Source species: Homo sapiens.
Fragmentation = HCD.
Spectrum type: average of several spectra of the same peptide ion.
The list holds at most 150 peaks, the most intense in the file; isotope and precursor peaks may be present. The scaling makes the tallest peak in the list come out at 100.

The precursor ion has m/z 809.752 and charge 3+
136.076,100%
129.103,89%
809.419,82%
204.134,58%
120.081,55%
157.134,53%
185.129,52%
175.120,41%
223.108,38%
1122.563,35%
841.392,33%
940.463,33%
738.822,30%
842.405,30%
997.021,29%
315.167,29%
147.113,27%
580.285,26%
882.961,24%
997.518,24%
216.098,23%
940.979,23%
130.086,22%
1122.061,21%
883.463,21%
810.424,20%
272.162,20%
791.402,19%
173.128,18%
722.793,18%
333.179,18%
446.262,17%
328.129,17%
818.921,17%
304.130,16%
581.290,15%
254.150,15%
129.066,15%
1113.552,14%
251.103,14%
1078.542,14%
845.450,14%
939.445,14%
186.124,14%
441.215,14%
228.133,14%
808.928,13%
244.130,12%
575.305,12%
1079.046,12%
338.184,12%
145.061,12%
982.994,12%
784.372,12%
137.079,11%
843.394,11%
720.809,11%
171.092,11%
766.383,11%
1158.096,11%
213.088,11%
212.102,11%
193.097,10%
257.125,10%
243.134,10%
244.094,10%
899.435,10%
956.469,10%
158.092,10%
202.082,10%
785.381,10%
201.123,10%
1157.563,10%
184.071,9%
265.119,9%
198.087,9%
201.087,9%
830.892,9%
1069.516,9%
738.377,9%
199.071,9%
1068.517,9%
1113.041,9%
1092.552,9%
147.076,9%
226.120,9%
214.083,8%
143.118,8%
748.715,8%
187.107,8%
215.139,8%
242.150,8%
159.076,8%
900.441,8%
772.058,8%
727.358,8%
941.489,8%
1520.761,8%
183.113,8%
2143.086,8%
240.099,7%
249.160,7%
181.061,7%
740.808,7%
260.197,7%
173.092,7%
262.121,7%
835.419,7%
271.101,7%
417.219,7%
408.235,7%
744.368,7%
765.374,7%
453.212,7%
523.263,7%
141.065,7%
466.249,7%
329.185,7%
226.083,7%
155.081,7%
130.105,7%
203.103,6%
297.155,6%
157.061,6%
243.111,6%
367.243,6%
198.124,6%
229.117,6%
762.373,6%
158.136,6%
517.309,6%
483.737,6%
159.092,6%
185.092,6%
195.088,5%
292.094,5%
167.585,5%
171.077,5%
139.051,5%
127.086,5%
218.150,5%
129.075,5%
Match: LASYLDKVRALEESNYELEGK, almost certain, 99%
Modifications: none
Explained intensity: 49%
Bonds covered: 14 of 20
Source protein: Keratin, type I cytoskeletal 10 (KRT10, P13645)
Species: Homo sapiens
Order taken from the database: V8-E13, S14-N15
Fragment assignments: 147.11 y1 +K, 204.13 y2 +G, 333.18 y3 +E, 446.26 y4 +L, 575.31 y5 +E, 738.38 y6 +Y, 939.45 y8 +SN, 818.92 y14^2, 882.96 y15^2 +K, 940.46 y16^2 +D, 997.02 y17^2 +L, 1078.54 y18^2 +Y, 1122.06 y19^2 +S, 1157.56 y20^2 +A, 772.06 y20^3, 185.13 b2 +LA, 272.16 b3 +S, 845.45 b15^2, 129.10 y1-18, 130.09 y1-17, 186.12 y2-18, 187.11 y2-17, 315.17 y3-18, 1113.04 y19-18^2, 1113.55 y19-17^2, 254.15 b3-18, 417.22 b4-18, 982.99 b17-17^2, 157.13 a2, 141.07 int. AS-18, 159.08 int. AS, 184.07 int. SN-18, 201.12 int. LD-28, 202.08 int. SN, 215.14 int. LE-28, 223.11 int. SY-28, 229.12 int. LD, 243.13 int. LE, 244.13 int. DK, 251.10 int. SY, 136.08 immonium Y, 130.11 y1-18 iso1, 137.08 immonium Y iso1, 158.14 a2 iso1, 883.46 y15^2 iso1, 940.98 y16^2 iso1, 941.49 y16^2 iso2, 997.52 y17^2 iso1, 1079.05 y18^2 iso1, 1122.56 y19^2 iso1